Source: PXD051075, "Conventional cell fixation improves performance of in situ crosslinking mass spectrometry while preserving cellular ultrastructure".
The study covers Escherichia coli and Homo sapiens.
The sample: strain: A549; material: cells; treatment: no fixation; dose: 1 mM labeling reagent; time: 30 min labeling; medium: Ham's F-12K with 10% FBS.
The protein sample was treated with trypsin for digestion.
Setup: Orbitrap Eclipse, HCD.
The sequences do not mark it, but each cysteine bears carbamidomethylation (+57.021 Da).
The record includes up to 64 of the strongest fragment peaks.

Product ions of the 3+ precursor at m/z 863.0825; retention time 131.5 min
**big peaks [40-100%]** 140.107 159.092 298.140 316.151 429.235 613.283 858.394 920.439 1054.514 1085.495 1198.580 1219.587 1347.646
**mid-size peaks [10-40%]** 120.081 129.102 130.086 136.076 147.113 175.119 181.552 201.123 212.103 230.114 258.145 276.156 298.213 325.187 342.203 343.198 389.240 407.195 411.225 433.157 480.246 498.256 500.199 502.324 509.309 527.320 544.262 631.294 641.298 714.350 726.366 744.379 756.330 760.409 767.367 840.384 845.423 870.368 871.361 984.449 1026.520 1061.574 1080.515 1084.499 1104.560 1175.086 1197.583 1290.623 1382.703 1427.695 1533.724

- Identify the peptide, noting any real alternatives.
  FVIHCNSPVWGADK[Propionyl]CEELLEK 0.90

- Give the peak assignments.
  immonium F: 120.081
y1-H2O: 129.102
y1-NH3: 130.086
y1: 147.113
immonium W: 159.092
y2-H2O: 258.145
y2: 276.156
y3: 389.240
y4: 502.324
y6: 760.409
y12^2: 767.367
b7-H2O: 840.384
b7: 858.394
y7: 920.439
a9: 1026.520
b9: 1054.514
y8: 1104.560
y9: 1219.587
y10: 1290.623
y11: 1347.646
y12: 1533.724